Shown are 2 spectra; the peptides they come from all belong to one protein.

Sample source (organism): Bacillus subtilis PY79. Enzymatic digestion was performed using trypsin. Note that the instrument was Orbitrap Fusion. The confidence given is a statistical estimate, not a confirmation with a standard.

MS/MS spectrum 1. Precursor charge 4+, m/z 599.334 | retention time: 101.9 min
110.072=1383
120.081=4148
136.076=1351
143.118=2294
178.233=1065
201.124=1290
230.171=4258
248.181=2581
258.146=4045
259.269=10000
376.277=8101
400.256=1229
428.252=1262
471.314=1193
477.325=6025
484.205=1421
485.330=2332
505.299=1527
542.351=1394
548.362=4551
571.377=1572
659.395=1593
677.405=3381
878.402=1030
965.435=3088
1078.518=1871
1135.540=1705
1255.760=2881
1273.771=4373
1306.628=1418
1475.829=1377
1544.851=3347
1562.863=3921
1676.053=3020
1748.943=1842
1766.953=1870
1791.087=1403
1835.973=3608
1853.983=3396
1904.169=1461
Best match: SGLLGISGFSSDLRDIVEATK[+229.1629], 99%
Marked peaks: 120.081 = F immonium | 201.124 = internal-IS | 230.171 = whole tag | 258.146 = b3 | 376.277 = y1 | 400.256 = a5 | 428.252 = b5 | 477.325 = y2 | 548.362 = y3 | 659.395 = y4-H2O | 677.405 = y4 | 1255.760 = y9-H2O | 1273.771 = y9 | 1475.829 = y11 | 1544.851 = y12-H2O | 1562.863 = y12 | 1748.943 = y14-H2O | 1766.953 = y14 | 1835.973 = y15-H2O | 1853.983 = y15

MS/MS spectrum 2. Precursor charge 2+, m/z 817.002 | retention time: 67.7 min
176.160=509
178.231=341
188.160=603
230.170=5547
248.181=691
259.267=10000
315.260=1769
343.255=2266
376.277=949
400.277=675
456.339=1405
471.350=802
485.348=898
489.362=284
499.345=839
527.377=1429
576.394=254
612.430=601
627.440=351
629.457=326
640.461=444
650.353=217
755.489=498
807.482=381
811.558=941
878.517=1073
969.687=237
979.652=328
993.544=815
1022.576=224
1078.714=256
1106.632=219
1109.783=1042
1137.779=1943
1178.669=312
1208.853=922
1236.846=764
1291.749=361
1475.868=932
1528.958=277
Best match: [+229.1629]-IIAIN[+0.9840]AGSSSLK[+229.1629], 99%
Marked peaks: 230.170 = whole tag | 315.260 = a1 | 343.255 = b1 | 376.277 = y1 | 456.339 = b2 | 471.350 = y2-H2O | 489.362 = y2 | 527.377 = b3 | 576.394 = y3 | 640.461 = b4 | 755.489 = b5 | 807.482 = y6 | 878.517 = y7 | 993.544 = y8 | 1106.632 = y9

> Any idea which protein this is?
Acetate kinase (ackA, P37877).

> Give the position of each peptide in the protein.
IIAINAGSSSLK (4-15), SGLLGISGFSSDLRDIVEATK (270-290).

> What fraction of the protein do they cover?
The coverage comes to 33 of 395 residues, or 8%.